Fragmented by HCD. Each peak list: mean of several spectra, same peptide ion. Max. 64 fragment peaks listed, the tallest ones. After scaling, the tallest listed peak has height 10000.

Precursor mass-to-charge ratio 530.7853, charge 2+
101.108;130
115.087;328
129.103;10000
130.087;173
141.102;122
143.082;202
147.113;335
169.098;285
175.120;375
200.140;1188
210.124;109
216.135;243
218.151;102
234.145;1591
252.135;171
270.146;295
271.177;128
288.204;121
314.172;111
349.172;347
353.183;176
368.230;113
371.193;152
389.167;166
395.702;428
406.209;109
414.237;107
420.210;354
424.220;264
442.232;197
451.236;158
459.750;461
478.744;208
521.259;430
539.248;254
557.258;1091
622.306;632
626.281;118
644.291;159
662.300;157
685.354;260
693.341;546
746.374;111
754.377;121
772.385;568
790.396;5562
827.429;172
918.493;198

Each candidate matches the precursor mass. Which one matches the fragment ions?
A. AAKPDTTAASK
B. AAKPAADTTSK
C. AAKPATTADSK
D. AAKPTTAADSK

AAKPATTADSK, candidate C.

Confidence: 99%
Matched peaks: 147.113 = y1; 234.145 = y2; 349.172 = y3; 420.210 = y4; 521.259 = y5; 622.306 = y6; 693.341 = y7; 790.396 = y8; 395.702 = y8(2+); 918.493 = y9; 459.750 = y9(2+); 143.082 = b2; 271.177 = b3; 368.230 = b4; 827.429 = b9; 129.103 = y1-H2O; 130.087 = y1-NH3; 216.135 = y2-H2O; 772.385 = y8-H2O; 451.236 = y9-NH3(2+); 115.087 = a2; 141.102 = internal-PA-CO; 169.098 = internal-PA; 200.140 = internal-AK; 252.135 = internal-PAT-H2O; 270.146 = internal-PAT; 371.193 = internal-PATT; 389.167 = internal-TTAD; 442.232 = internal-PATTA; 557.258 = internal-PATTAD; 101.108 = imm(K)